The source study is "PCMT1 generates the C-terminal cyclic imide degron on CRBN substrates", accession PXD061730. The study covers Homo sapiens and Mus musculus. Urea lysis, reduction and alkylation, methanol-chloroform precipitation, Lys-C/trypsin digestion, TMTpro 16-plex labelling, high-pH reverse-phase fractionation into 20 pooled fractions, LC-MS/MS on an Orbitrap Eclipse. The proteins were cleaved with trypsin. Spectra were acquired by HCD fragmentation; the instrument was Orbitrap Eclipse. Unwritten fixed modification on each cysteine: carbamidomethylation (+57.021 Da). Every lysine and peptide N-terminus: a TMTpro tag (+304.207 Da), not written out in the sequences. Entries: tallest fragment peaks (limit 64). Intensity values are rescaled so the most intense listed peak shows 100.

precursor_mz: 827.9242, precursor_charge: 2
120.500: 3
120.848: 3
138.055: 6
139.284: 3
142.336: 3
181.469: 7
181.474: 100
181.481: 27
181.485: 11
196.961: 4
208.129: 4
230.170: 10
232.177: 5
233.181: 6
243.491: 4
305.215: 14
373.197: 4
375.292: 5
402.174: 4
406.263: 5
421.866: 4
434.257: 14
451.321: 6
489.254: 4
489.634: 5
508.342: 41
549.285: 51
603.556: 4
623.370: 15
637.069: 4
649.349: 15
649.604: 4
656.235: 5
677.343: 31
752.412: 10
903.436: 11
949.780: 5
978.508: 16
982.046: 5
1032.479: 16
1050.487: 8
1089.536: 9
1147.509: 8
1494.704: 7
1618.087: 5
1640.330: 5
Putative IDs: {"EDQPEEDGK": "99%"}
PTMs: only the fixed ones | Intensity explained: 49% | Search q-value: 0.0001 | Neutral mass: 1653.834 Da
Peak assignments: {"whole tag": 305.215, "a1": 406.263, "b1": 434.257, "y1": 451.321, "y2": 508.342, "b2": 549.285, "y3": 623.370, "a3": 649.349, "b3": 677.343, "y4": 752.412, "b5": 903.436, "y6": 978.508, "b6": 1032.479, "y7-NH3": 1089.536, "b7": 1147.509}